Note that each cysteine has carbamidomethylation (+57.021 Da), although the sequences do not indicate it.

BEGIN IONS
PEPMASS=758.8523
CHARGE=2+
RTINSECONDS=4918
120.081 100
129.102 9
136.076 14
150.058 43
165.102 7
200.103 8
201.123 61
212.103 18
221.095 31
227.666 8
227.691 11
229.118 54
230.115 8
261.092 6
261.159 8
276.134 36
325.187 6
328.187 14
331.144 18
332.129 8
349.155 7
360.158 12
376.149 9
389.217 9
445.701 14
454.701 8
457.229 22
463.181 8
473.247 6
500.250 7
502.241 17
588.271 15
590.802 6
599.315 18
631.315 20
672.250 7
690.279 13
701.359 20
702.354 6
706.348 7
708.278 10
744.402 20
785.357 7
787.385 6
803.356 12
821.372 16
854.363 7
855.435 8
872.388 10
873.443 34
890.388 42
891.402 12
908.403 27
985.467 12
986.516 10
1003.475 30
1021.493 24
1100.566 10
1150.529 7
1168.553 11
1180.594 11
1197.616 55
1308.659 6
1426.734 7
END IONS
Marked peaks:
150.058 → y1+
221.095 → y2+
349.155 → y3+
376.149 → b3+
463.181 → b4+
708.278 → b7+
821.372 → b8+
908.403 → b9+
1021.493 → b10+
1168.553 → b11+
331.144 → y3-H2O+
332.129 → y3-NH3+
690.279 → b7-H2O+
803.356 → b8-H2O+
890.388 → b9-H2O+
1003.475 → b10-H2O+
1150.529 → b11-H2O+
389.217 → internal LFQ
120.081 → imm(F)
136.076 → imm(Y)
Candidates, best first:
1. DPYSGSTISLFQAM (confident)
Modifications: none | Molecular formula: C67H101N15O23S | Intensity explained: 40% | Cleavages seen: 9 of 13 | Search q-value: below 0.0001 | Taxon: Homo sapiens | Precursor neutral mass: 1515.690 Da | Specificity: one end was not made by the enzyme | Order not shown by the fragments: D1-Y3, G5-T7

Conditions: Material from Homo sapiens was analysed. Conditions of this sample: material: colon biopsy tissue; clinical group: severe ulcerative colitis; treatment: none (no infliximab history). Peptides were generated by digestion with trypsin. Instrument: Orbitrap Exploris 480, HCD.